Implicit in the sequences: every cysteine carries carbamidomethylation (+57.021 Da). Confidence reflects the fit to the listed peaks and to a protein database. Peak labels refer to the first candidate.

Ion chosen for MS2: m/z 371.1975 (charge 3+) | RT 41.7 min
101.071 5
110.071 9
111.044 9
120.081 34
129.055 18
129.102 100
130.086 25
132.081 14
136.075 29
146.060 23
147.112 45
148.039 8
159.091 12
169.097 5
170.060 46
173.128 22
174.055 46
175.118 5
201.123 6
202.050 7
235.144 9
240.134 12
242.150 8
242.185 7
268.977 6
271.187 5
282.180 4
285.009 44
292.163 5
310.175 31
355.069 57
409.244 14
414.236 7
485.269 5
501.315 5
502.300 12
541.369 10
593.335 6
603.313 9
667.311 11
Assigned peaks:
m/z 147.112: y1
m/z 310.175: y2
m/z 409.244: y3
m/z 242.185: b2
m/z 414.236: b4
m/z 485.269: b5
m/z 129.102: y1-H2O
m/z 130.086: y1-NH3
m/z 292.163: y2-H2O
m/z 282.180: b3-NH3
m/z 136.075: immonium Y
m/z 159.091: immonium W
Likeliest peptide: LKGDAW[+31.9898]VYK - 0.90
Mods: dioxidation on W6
Precursor mass error: -0.3 ppm
Intensity explained: 39%
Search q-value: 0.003
Taxon: Homo sapiens
Neutral mass: 1110.571 Da
Residues the ladder does not order: L1-K2, G3-D4

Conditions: The sample was prepared from Homo sapiens. Proteolysis: trypsin. Instrument: Q Exactive HF (fragmentation by HCD).